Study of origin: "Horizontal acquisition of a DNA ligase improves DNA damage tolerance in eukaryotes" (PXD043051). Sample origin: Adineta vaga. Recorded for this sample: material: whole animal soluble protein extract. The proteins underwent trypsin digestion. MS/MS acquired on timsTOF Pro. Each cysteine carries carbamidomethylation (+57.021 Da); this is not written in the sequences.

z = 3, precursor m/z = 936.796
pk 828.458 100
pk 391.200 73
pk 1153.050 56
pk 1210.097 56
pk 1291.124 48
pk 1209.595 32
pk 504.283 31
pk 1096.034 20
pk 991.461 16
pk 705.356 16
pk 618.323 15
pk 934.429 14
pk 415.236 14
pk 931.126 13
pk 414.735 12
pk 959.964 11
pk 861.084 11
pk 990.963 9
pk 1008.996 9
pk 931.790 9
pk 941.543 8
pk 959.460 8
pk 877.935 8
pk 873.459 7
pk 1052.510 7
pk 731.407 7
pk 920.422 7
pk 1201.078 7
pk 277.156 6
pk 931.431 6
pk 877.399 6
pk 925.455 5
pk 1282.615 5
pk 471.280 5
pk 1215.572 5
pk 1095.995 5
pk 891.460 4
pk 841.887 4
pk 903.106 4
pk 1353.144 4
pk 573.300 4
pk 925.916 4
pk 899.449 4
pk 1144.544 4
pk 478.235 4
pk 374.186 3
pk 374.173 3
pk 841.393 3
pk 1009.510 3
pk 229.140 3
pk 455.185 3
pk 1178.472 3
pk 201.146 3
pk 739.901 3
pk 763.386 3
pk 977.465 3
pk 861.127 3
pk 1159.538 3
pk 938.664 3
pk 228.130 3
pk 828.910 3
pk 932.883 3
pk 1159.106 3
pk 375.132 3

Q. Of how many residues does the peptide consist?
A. 24 residues long.

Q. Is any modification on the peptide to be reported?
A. Modifications to report: none.

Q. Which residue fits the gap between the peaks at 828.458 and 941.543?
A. Gap 113.085: leucine or isoleucine (L/I), residue mass 113.084.

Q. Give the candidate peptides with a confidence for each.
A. NLYINSSVYTEHMEWIPIGNQATK (secure)

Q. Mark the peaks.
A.
228.130,b2
277.156,int. LY
374.173,b3-17
391.200,b3
414.735,y8^2+
471.280,y9^2+
504.283,b4
618.323,b5
705.356,b6
731.407,y7
828.458,y8
841.393,b14^2+
861.084,y22^3+
873.459,b8-18
877.935,y15^2+
891.460,b8
925.916,b15-17^2+
931.126,parent-17^3+
934.429,b15^2+
941.543,y9
959.460,y16^2+
959.964,y16^2+ isotope
990.963,b16^2+
991.461,b16^2+ isotope
1008.996,y17^2+
1052.510,y18^2+
1096.034,b18^2+
1144.544,y20-17^2+
1153.050,y20^2+
1201.078,y21-17^2+
1209.595,y21^2+
1210.097,y21^2+ isotope
1282.615,y22-17^2+
1291.124,y22^2+